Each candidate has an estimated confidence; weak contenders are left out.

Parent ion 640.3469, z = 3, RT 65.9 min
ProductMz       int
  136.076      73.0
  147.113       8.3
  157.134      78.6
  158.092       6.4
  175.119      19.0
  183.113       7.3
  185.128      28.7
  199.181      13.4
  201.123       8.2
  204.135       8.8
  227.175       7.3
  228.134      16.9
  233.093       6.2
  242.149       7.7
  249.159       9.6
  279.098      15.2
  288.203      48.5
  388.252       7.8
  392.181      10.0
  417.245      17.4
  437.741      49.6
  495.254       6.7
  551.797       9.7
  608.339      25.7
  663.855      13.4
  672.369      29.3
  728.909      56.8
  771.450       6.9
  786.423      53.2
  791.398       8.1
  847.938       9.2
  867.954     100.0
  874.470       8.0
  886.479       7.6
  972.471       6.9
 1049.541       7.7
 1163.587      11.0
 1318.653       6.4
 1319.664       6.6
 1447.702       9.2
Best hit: ALYDLQLIDSRVDEIR, probability 99%
Chemical formula: C84H139N23O28 | Precursor mass error: +1.5 ppm | Backbone bonds with an ion: 11 of 15 | Precursor neutral mass: 1918.019 Da
Annotated peaks: [(136.076, "immonium Y"), (157.134, "a2"), (158.092, "y1-NH3"), (175.119, "y1"), (185.128, "b2"), (199.181, "int. LI-CO"), (227.175, "int. LI"), (242.149, "int. LQ"), (279.098, "int. YD"), (288.203, "y2"), (392.181, "int. LYD"), (417.245, "y3"), (437.741, "y7 2+"), (495.254, "y8 2+"), (551.797, "y9 2+"), (608.339, "y10 2+"), (663.855, "y11-NH3 2+"), (672.369, "y11 2+"), (728.909, "y12 2+"), (786.423, "y13 2+"), (867.954, "y14 2+"), (874.470, "y7"), (972.471, "y8-NH3")]

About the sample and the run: The sample is from Maribacter sp. MAR_2009_72. Sample conditions: strain: MAR_2009_72 (DSM 29384); material: cells; medium: HaHa_100V with 0.3 g/L casamino acids; treatment: galactose; dose: 2 g/L; time: harvest at OD600 0.25. enzyme=trypsin. The measurements used Q Exactive HF as the mass spectrometer and HCD for fragmentation.